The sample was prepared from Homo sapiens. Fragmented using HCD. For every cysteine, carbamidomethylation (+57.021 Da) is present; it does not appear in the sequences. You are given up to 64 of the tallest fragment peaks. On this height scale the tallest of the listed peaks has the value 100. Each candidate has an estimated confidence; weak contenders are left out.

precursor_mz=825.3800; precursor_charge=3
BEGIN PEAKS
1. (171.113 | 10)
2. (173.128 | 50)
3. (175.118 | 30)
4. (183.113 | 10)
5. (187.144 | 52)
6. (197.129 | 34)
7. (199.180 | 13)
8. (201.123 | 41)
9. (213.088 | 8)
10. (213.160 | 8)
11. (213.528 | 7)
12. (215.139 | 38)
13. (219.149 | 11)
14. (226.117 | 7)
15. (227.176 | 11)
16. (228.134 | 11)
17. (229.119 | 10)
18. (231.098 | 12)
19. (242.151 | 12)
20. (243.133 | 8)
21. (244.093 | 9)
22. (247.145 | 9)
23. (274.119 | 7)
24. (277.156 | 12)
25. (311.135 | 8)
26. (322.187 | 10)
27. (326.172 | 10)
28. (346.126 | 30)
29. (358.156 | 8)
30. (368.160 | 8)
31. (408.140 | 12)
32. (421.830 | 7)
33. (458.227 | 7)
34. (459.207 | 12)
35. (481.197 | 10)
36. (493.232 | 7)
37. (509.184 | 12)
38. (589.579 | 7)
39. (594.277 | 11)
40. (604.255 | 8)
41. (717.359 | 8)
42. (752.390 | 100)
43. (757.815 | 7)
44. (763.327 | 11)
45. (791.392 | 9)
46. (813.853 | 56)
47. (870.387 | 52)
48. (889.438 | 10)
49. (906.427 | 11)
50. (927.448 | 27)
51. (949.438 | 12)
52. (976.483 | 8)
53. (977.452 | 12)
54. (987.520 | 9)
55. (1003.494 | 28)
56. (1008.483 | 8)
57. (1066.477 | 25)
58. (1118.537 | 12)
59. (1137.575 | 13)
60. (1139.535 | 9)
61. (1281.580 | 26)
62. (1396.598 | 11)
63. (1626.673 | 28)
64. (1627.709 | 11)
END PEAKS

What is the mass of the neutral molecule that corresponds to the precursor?
The neutral mass is 2473.118 Da, from (m/z − 1.00728) × 3.

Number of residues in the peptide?
Length: 19 residues.

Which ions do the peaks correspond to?
  175.12 y1
  187.14 a2
  197.13 b2-H2O
  199.18 internal-LL-CO
  213.09 internal-TE-H2O
  215.14 b2
  227.18 internal-LL
  231.10 internal-TE
  277.16 internal-YL
  322.19 y2
  326.17 b3-H2O
  346.13 internal-TED
  408.14 internal-EDY
  459.21 b4
  509.18 internal-TEDY
  604.26 b5-H2O
  717.36 b6-H2O
  752.39 y5
  763.33 y11++
  813.85 y12++
  870.39 y13++
  889.44 y6
  1003.49 y7
  1008.48 y15++
  1118.54 y8
  1281.58 y9
  1396.60 y10
  1626.67 y12

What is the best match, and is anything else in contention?
ITEDYLLTEDYDNHPFWFR [confident, 99%]